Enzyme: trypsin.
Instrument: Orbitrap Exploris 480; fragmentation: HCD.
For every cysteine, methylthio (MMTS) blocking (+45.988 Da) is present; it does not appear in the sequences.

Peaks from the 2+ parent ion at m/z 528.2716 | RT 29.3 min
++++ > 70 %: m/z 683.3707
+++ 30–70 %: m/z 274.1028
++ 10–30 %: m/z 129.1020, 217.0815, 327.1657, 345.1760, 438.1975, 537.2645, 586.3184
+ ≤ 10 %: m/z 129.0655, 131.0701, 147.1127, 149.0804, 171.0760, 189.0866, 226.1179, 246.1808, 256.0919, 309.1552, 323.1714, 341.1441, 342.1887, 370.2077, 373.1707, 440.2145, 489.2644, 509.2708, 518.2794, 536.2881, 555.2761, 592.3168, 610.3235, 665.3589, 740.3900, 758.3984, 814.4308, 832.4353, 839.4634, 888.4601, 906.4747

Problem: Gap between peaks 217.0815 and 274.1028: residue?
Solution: Observed difference: 57.0213. Matching residue: glycine (G). Residue mass: 57.0215.

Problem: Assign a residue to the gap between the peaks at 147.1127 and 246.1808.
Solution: The residue matching the gap of 99.0681 is valine (V), residue mass 99.0684.

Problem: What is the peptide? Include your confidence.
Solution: TDGVPPQDVK (confidence 99%)

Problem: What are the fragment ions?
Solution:
m/z 147.11: y1+
m/z 246.18: y2+
m/z 489.26: y4+
m/z 586.32: y5+
m/z 683.37: y6+
m/z 342.19: y6++
m/z 839.46: y8+
m/z 217.08: b2+
m/z 274.10: b3+
m/z 373.17: b4+
m/z 129.10: y1-H2O+
m/z 665.36: y6-H2O+
m/z 256.09: b3-H2O+
m/z 189.09: a2+
m/z 345.18: a4+
m/z 226.12: internal-PQ
m/z 323.17: internal-PPQ
m/z 341.14: internal-PQD
m/z 438.20: internal-PPQD
m/z 440.21: internal-PQDV
m/z 537.26: internal-PPQDV